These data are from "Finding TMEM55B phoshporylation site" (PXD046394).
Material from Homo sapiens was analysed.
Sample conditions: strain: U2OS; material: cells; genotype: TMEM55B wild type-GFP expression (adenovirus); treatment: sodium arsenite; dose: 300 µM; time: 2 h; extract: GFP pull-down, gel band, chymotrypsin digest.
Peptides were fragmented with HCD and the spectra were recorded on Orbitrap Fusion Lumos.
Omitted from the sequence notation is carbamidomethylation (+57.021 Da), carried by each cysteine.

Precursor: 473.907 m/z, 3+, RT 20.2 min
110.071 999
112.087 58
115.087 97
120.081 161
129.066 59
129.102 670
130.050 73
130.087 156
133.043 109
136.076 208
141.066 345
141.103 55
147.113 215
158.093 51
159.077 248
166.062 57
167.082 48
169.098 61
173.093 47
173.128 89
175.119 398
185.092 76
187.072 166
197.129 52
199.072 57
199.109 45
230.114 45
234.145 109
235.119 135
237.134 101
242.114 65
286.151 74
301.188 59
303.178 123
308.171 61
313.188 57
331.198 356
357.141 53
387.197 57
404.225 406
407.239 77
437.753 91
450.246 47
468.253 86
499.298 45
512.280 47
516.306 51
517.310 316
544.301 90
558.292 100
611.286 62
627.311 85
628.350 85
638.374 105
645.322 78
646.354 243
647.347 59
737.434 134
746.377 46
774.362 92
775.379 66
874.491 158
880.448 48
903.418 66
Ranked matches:
* KINSDSEELTQR | 0.99
PTMs: none; Calculated mass: 1418.7001 Da; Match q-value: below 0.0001; Protein: Utrophin (UTRN, P46939); Organism: Homo sapiens; Precursor neutral mass: 1418.699 Da; Order taken from the database: K1-D5
Interpreted peaks:
* 112.09 = immonium R-NH3
* 158.09 = y1-NH3
* 175.12 = y1
* 286.15 = y2-NH3
* 303.18 = y2
* 387.20 = y3-NH3
* 404.23 = y3
* 499.30 = y4-H2O
* 517.31 = y4
* 558.29 = b5
* 627.31 = b6-H2O
* 645.32 = b6
* 646.35 = y5
* 774.36 = b7